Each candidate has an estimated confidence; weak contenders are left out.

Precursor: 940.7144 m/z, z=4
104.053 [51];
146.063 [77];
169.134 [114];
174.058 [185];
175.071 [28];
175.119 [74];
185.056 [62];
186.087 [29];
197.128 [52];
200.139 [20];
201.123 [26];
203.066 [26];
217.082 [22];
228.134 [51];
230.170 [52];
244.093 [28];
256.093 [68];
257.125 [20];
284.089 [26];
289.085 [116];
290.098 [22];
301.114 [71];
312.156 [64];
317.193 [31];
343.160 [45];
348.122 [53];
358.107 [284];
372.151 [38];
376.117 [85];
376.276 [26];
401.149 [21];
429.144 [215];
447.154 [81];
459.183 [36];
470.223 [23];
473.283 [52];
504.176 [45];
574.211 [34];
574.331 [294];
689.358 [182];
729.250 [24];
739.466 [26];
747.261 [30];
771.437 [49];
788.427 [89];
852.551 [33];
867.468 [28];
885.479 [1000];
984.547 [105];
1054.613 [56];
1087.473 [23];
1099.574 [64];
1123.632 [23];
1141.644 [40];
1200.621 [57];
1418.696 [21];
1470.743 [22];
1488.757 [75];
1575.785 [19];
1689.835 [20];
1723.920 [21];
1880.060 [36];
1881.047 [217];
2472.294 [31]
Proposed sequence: (ac)-MDSAGQDINLNSPNK(tmt)GLLSDSMTDVPVDTGVAAR (prob. 99%)
Modified residues: acetylation on the N-terminus and a TMT 6/10/11-plex tag on K15
Formula: C153[13C]4H260N43[15N]O58S2
Theoretical neutral mass: 3758.8294 Da
Precursor mass error: -0.2 ppm
Share of listed intensity explained: 84%
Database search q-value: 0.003
Protein match: Tumor protein D54 (TPD52L2, O43399)
Residues: 1-34
Measured neutral mass: 3758.828 Da
Ion assignments:
| m/z | ion |
|---|---|
| 104.053 | imm. M |
| 146.063 | a1+ |
| 169.134 | int(VP-CO) |
| 174.058 | b1+ |
| 175.071 | int(DS-CO) |
| 175.119 | y1+ |
| 185.056 | int(DS-H2O) |
| 186.087 | int(GQ) |
| 197.128 | int(VP) |
| 200.139 | int(IN-CO) |
| 201.123 | int(LS) |
| 203.066 | int(DS) |
| 217.082 | int(TD) |
| 228.134 | int(IN) |
| 230.170 | tag ion |
| 244.093 | int(QD) |
| 257.125 | int(AGQ) |
| 289.085 | b2+ |
| 290.098 | int(SDS) |
| 301.114 | int(GQD) |
| 312.156 | int(DVP) |
| 317.193 | y3+ |
| 343.160 | int(DIN) |
| 348.122 | a3+ |
| 358.107 | b3-H2O+ |
| 372.151 | int(AGQD) |
| 376.117 | b3+ |
| 429.144 | b4-H2O+ |
| 447.154 | b4+ |
| 470.223 | int(PVDTG) |
| 473.283 | y5+ |
| 504.176 | b5+ |
| 574.331 | y6+ |
| 689.358 | y7+ |
| 729.250 | b7-H2O+ |
| 739.466 | int(PNK(tmt)GL) |
| 747.261 | b7+ |
| 788.427 | y8+ |
| 852.551 | int(PNK(tmt)GLL) |
| 867.468 | y9-H2O+ |
| 885.479 | y9+ |
| 984.547 | y10+ |
| 1087.473 | b10+ |
| 1099.574 | y11+ |
| 1200.621 | y12+ |
| 1418.696 | y14+ |
| 2472.294 | y22+ |

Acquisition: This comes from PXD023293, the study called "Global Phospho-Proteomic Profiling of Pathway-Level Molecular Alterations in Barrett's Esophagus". This one is from Homo sapiens. Conditions of this sample: material: esophageal biopsy; multiplexed: Barrett's esophagus, paired adjacent normal and non-Barrett's control biopsies. The sample was digested using trypsin. The measurements were made on Q Exactive HF-X. Note that fragments of known charge are reported as if singly charged.